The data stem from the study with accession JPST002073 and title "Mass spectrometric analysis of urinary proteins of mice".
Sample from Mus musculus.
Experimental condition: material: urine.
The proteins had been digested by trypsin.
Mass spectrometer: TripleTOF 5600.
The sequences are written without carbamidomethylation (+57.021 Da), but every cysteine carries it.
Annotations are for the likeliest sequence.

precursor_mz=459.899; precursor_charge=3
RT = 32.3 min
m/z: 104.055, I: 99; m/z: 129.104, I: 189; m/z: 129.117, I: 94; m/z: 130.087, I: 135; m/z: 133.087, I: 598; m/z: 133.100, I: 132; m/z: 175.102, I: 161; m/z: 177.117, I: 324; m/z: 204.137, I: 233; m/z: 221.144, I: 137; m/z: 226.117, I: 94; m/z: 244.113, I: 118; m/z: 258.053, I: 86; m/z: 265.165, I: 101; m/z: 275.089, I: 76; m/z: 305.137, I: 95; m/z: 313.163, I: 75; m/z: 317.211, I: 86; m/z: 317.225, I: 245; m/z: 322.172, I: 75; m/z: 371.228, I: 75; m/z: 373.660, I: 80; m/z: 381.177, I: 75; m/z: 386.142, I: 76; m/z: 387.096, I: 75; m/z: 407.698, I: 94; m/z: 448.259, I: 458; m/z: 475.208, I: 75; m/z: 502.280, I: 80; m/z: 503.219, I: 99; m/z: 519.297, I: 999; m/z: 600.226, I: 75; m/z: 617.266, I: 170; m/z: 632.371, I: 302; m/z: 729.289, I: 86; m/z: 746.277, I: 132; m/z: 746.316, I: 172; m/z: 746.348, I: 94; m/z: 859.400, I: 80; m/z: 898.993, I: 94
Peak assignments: 519.297: y5, 448.259: y4, 632.371: y6, 204.137: y2, 129.104: y1-H2O, 746.316: b6, 617.266: b5, 130.087: y1-NH3, 104.055: immonium M, 503.219: b4, 226.117: b2-H2O, 729.289: b6-NH3, 373.660: b6^2, 859.400: b7
Ranking:
1. DKVCNELAMLGK | 99%
Formula: C57H100N16O19S2
Theoretical neutral mass: 1376.6792 Da
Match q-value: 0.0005
Protein match: Vitamin D-binding protein (Gc, P21614)
Protein positions: 26-37
Taxon: Mus musculus
Neutral mass: 1376.675 Da